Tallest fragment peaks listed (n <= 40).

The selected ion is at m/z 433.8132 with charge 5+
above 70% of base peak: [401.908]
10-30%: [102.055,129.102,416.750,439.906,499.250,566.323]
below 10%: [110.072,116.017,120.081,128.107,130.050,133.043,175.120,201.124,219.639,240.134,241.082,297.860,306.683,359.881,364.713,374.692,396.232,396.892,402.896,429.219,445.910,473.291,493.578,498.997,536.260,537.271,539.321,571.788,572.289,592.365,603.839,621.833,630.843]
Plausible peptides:
* NSVHLEDEVSKETSGDYKK, probability 0.60
Matched peaks: 129.102 y1-H2O, 102.055 E immonium, 219.639 y3(2+), 110.072 H immonium, 572.289 y10(2+) isotope, 571.788 y10(2+)

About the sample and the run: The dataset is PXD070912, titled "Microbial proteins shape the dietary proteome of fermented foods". Conditions of this sample: material: tempeh; extract: SDS lysate, S-Trap tryptic peptides. Proteolysis: trypsin. Spectra were acquired by HCD fragmentation; the instrument was Orbitrap Exploris 480.